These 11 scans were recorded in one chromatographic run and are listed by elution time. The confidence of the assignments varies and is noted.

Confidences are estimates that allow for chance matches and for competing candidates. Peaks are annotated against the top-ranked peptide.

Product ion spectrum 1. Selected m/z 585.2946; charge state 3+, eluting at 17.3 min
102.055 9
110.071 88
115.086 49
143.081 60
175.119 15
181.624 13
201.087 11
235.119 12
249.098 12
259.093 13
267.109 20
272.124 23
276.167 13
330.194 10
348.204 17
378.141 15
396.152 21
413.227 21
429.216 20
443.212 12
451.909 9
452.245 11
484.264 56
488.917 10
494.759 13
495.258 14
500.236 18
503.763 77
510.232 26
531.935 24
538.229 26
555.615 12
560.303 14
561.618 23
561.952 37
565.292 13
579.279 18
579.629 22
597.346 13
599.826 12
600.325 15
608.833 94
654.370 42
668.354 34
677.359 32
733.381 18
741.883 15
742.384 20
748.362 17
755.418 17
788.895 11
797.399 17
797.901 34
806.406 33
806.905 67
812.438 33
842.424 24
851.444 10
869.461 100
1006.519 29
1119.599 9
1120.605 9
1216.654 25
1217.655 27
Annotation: no ion series assigned
Leading candidate: unknown
Observed mass: 1752.862 Da

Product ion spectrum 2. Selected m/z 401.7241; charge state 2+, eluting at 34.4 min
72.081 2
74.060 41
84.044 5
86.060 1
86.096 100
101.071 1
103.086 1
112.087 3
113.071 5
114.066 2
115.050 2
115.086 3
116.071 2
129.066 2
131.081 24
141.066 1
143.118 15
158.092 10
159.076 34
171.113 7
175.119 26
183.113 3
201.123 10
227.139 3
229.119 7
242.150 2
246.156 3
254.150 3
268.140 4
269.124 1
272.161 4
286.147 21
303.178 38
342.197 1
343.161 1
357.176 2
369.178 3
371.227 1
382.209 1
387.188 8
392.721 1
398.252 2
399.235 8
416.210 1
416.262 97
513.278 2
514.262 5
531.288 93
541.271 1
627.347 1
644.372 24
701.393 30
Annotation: 74.060 (immonium T), 84.044 (immonium Q-NH3), 86.096 (immonium L/I), 101.071 (immonium Q), 112.087 (immonium R-NH3), 143.118 (a2+), 158.092 (y1-NH3+), 171.113 (b2+), 175.119 (y1+), 201.123 (internal DL-CO), 229.119 (internal DL), 242.150 (internal LQ), 254.150 (b3-H2O+), 272.161 (b3+), 303.178 (y2+), 357.176 (internal DLQ), 369.178 (b4-H2O+), 387.188 (b4+), 392.721 (precursor-H2O++), 398.252 (y3-H2O+), 399.235 (y3-NH3+), 416.262 (y3+), 513.278 (y4-H2O+), 514.262 (y4-NH3+), 531.288 (y4+)
Leading candidate: GLTDLQR [likely, 75%]
Observed mass: 801.434 Da

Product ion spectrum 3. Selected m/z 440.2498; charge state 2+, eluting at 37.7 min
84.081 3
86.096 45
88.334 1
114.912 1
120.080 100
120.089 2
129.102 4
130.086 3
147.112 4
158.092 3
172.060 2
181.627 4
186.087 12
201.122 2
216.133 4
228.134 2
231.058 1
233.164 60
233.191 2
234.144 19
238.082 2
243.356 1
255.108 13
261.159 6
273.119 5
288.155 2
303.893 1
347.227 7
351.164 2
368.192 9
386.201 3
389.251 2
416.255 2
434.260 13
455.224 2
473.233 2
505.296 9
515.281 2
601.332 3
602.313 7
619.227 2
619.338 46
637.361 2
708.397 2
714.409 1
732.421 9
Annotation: 84.081 (immonium K-NH3), 86.096 (immonium L/I), 120.080 (immonium F), 129.102 (y1-H2O+), 130.086 (y1-NH3+), 147.112 (y1+), 158.092 (internal NA-CO), 186.087 (internal NA), 201.122 (internal SL), 216.133 (y2-H2O+), 228.134 (internal IN), 233.164 (a2+), 234.144 (y2+), 255.108 (internal NAS-H2O), 261.159 (b2+), 273.119 (internal NAS), 288.155 (internal SLS), 347.227 (y3+), 386.201 (internal INAS), 434.260 (y4+), 505.296 (y5+), 601.332 (y6-H2O+), 602.313 (y6-NH3+), 619.338 (y6+), 714.409 (y7-H2O+), 732.421 (y7+)
Leading candidate: FINASLSK [near certain, 99%]
Precursor mass error: -1.3 ppm
Backbone bonds with an ion: 7 of 7
Observed mass: 878.485 Da

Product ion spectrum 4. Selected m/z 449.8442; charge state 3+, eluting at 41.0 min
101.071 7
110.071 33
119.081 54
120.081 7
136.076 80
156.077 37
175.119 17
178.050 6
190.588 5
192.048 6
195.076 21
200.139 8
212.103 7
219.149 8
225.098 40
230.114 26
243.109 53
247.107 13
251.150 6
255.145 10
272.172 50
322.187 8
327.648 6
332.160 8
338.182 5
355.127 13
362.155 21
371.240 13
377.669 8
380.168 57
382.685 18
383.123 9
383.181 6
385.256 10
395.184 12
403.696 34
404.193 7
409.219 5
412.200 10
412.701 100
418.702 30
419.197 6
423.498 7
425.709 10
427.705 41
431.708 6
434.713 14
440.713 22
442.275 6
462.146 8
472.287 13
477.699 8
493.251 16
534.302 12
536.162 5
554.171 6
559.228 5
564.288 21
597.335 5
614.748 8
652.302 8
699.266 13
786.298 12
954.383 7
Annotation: no ion series assigned
Leading candidate: unknown
Observed mass: 1346.511 Da

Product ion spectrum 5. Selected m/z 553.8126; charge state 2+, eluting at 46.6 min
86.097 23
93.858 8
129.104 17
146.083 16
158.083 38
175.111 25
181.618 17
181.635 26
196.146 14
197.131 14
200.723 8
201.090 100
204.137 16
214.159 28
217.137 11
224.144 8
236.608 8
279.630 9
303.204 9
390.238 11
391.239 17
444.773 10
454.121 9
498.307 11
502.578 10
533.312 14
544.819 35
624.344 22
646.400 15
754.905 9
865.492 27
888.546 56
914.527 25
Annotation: 86.097 (immonium L/I), 129.104 (y1-H2O+), 204.137 (y2+), 214.159 (a2+), 224.144 (b2-H2O+), 303.204 (y3+), 390.238 (y4+), 544.819 (precursor-H2O++), 624.344 (y6+), 865.492 (y8+)
Leading candidate: QIIQAYSVGK [very likely, 90%]
Precursor mass error: -2.3 ppm
Backbone bonds with an ion: 5 of 9
Observed mass: 1105.611 Da

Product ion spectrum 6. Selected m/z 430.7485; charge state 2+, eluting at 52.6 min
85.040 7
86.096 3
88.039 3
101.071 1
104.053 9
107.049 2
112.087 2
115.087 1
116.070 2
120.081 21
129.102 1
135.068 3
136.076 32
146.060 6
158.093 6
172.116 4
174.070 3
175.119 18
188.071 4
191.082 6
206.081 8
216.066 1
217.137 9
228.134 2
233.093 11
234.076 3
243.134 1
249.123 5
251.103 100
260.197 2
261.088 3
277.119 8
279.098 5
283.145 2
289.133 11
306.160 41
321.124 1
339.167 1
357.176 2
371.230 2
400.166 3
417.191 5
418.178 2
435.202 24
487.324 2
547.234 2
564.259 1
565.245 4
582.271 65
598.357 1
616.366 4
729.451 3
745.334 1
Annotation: 86.096 (immonium L/I), 101.071 (immonium Q), 104.053 (immonium M), 129.102 (y1-H2O+), 217.137 (a2+), 260.197 (y2+), 371.230 (y3-NH3+), 487.324 (y4+), 598.357 (y5-H2O+), 616.366 (y5+), 729.451 (y6+)
Leading candidate: MLEVQLK [likely, 80%]
Observed mass: 859.482 Da

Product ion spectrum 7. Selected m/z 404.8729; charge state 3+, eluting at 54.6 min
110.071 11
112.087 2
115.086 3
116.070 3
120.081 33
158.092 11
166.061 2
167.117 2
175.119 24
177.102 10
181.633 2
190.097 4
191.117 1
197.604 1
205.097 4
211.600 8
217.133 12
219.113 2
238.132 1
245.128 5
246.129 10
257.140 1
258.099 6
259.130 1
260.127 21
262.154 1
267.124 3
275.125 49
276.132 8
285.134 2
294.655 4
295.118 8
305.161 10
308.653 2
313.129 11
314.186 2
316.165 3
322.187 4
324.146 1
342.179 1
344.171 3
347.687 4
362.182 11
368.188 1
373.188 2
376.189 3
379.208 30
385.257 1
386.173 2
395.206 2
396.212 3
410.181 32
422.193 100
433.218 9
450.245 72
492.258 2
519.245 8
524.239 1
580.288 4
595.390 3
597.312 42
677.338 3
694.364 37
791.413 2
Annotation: no ion series assigned
Leading candidate: no confident match
Observed mass: 1211.597 Da

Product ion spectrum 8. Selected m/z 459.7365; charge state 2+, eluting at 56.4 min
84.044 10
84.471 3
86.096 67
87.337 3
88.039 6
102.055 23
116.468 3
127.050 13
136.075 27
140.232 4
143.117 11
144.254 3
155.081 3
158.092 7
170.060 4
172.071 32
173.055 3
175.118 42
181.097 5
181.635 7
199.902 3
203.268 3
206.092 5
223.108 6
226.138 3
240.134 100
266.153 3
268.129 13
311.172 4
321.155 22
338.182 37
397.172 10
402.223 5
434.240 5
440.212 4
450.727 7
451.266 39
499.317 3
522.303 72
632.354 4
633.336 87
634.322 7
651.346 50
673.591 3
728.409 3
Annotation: no ion series assigned
Leading candidate: none found
Observed mass: 917.458 Da

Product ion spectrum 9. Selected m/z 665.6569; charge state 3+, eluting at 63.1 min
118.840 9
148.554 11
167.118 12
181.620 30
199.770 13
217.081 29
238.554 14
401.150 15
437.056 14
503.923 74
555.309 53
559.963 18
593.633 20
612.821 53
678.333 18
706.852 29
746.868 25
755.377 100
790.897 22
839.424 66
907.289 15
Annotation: no ion series assigned
Leading candidate: unknown
Observed mass: 1993.949 Da

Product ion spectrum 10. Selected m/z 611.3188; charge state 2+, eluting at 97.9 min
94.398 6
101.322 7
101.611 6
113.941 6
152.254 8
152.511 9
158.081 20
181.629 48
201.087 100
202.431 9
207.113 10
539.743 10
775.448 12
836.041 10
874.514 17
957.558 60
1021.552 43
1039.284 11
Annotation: 201.087 (b2+), 1021.552 (y8+)
Leading candidate: AESFVDNKRR [toss-up, 40%]
Observed mass: 1220.623 Da

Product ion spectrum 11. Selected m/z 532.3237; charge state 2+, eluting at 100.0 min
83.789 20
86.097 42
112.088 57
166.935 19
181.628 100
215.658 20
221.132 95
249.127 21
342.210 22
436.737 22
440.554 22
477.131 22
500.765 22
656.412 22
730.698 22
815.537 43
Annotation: no ion series assigned
Leading candidate: unidentified
Observed mass: 1062.633 Da

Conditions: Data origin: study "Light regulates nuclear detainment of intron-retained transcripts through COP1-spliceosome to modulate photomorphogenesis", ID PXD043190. This one is from Arabidopsis thaliana. Experimental condition: genotype: DCS3 overexpression (HA tag); treatment: immunoprecipitation bait DCS3 (HA tag). The sample was digested using trypsin. Recorded with HCD fragmentation (instrument: Orbitrap Fusion).